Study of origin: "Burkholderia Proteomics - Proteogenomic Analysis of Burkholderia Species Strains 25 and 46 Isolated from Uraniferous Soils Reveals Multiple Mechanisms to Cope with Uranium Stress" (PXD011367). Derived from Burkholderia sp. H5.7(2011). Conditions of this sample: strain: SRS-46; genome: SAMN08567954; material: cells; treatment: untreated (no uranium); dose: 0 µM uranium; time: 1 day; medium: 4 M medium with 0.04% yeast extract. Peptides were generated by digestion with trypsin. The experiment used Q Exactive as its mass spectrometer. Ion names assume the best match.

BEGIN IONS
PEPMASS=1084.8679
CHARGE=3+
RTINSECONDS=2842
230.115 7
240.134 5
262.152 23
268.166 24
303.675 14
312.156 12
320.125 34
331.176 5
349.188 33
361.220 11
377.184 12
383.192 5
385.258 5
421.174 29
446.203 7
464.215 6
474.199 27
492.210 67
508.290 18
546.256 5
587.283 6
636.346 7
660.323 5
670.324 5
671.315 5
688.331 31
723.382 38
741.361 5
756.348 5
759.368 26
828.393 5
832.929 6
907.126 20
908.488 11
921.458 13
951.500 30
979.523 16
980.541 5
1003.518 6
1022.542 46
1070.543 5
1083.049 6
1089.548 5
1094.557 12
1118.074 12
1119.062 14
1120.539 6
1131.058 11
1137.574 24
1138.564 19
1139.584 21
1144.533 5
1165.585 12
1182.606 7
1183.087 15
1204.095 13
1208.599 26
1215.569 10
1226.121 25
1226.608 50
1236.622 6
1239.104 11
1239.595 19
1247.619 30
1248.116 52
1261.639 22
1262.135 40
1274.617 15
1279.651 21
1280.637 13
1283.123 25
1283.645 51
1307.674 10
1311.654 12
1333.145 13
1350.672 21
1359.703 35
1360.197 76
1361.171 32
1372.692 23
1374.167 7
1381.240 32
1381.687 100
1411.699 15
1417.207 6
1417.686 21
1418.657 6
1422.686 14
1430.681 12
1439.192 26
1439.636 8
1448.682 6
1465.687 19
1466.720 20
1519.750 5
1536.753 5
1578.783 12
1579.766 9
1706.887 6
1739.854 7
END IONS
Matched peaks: 492.210 -> b5; 1248.116 -> y25^2 13C; 1022.542 -> y9; 723.382 -> y6; 320.125 -> internal GFD; 349.188 -> a4; 688.331 -> b7; 1247.619 -> y25^2; 951.500 -> y8; 421.174 -> internal TGFD; 474.199 -> b5-H2O; 759.368 -> b8; 1208.599 -> y11; 1283.123 -> y26^2; 1137.574 -> y10; 268.166 -> internal PVA; 262.152 -> y2; 1372.692 -> y28-NH3^2; 1261.639 -> y12-H2O; 1350.672 -> y13; 1279.651 -> y12; 1239.595 -> y25-NH3^2 13C; 1138.564 -> y23-H2O^2; 508.290 -> y4; 1274.617 -> y26-NH3^2; 1119.062 -> y22^2; 377.184 -> b4; 312.156 -> internal DPV; 1239.104 -> y25-NH3^2; 361.220 -> y3; 636.346 -> y5; 230.115 -> b3; 464.215 -> a5; 1120.539 -> y10-NH3; 741.361 -> b8-H2O; 670.324 -> b7-H2O; 383.192 -> internal DPVA
Candidates, best first:
- ATGFDPVAAEGGSASVDKIEAAADAGK(carb)SQFVSR (0.90)
Modifications: carbamylation on K27
Chemical formula: C138H218N40O51
Share of listed intensity explained: 46%
Backbone bonds with an ion: 17 of 32
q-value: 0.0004
Protein match: Electron transfer flavoprotein subunit alpha (WJ33_02795, A0A103RU64)
Neutral mass: 3251.582 Da
Residues whose order the peaks leave open: A1-G3, P6-V7, A9-G11, G12-E20, G26-K27, S32-R33